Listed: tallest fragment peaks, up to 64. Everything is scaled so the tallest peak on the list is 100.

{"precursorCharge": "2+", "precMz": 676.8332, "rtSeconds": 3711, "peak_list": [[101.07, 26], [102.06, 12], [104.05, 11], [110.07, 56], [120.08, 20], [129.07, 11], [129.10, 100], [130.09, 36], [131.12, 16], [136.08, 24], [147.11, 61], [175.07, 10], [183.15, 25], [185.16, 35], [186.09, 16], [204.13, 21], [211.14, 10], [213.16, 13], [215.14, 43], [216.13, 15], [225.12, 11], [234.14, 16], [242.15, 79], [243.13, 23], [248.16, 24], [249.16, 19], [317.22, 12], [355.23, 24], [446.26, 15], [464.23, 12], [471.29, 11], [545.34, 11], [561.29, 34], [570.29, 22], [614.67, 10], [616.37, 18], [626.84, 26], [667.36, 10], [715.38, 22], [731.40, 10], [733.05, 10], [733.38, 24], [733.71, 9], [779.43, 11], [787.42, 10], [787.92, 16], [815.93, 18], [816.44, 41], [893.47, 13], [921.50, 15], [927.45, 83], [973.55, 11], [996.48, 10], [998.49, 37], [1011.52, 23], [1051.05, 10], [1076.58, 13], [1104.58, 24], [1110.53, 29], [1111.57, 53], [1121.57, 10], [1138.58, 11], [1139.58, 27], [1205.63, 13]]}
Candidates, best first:
- IENCNYAVELGK (confidence 0.50)
- LENCNYAVELGK (confidence 0.50)
Mass alone cannot separate the I and L versions.
Observed mass: 1351.652 Da
Peak annotations, assuming the first:
m/z 147.11: y1
m/z 204.13: y2
m/z 317.22: y3
m/z 446.26: y4
m/z 545.34: y5
m/z 616.37: y6
m/z 779.43: y7
m/z 893.47: y8
m/z 996.48: y9
m/z 1110.53: y10
m/z 243.13: b2
m/z 129.10: y1-H2O
m/z 130.09: y1-NH3
m/z 225.12: b2-H2O
m/z 215.14: a2
m/z 102.06: imm(E)
m/z 136.08: imm(Y)

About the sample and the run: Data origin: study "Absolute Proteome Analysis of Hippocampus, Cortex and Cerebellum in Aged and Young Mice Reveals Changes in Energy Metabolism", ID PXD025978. Species: Mus musculus. The sample: strain: C57BL/10J; extract: SDS lysate, MED FASP LysC and trypsin digest. The protein sample was treated with trypsin for digestion. Mass spectrometer Q Exactive HF, fragmentation HCD.